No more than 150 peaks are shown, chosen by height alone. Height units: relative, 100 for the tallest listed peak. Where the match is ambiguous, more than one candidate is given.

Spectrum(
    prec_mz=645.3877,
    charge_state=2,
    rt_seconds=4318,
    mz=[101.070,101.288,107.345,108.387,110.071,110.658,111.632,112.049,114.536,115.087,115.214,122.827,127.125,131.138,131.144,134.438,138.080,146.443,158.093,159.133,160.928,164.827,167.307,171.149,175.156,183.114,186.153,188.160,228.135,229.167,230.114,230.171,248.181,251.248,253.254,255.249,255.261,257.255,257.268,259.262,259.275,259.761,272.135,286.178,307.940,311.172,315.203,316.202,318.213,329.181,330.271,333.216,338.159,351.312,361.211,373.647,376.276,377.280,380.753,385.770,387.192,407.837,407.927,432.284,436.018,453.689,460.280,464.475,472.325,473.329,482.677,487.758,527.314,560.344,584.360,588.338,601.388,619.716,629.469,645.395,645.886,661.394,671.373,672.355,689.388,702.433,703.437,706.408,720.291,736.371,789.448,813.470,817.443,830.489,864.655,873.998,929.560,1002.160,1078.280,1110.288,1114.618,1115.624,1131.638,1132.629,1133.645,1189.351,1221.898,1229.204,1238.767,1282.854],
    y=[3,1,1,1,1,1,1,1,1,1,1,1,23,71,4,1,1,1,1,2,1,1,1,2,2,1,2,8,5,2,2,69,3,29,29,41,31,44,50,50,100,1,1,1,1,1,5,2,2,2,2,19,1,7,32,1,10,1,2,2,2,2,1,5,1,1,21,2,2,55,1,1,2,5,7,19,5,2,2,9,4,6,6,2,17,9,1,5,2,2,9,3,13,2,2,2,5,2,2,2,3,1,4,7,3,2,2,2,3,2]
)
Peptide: (tmt)-MVQTQPK(tmt)
ID confidence: confident, 99%
Precursor error: +2.3 ppm; Matched intensity: 44%; Protein match: Cystatin domain-containing protein (MGAL_10B014827, A0A8B6GXU9); Taxon: Mytilus galloprovincialis; Residues the ladder does not order: none
Identified fragments:
m/z 101.070: imm. Q
m/z 127.125: reporter ion
m/z 131.138: reporter ion
m/z 131.144: reporter ion
m/z 230.171: whole tag
m/z 311.172: int(VQT-H2O)
m/z 329.181: int(VQT)
m/z 333.216: a1
m/z 361.211: b1
m/z 376.276: y1
m/z 377.280: y1 isotope
m/z 432.284: a2
m/z 460.280: b2
m/z 473.329: y2
m/z 560.344: a3
m/z 584.360: y3-NH3
m/z 588.338: b3
m/z 601.388: y3
m/z 661.394: a4
m/z 671.373: b4-H2O
m/z 672.355: b4-NH3
m/z 689.388: b4
m/z 702.433: y4
m/z 703.437: y4 isotope
m/z 789.448: a5
m/z 813.470: y5-NH3
m/z 817.443: b5
m/z 830.489: y5
m/z 929.560: y6

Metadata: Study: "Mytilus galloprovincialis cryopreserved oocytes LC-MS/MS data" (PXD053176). The sample was obtained from Mytilus galloprovincialis. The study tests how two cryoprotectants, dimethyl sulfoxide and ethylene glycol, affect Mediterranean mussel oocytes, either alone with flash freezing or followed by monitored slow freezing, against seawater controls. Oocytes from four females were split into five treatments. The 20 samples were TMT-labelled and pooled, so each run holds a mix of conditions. Conditions of this sample: material: oocytes; multiplexed conditions: seawater control, DMSO 1.5 M, ethylene glycol 1.5 M, each cryoprotectant with flash freezing or monitored slow freezing; fraction: 6. Enzymatic digestion was performed using trypsin. Data were collected on LTQ Orbitrap Elite.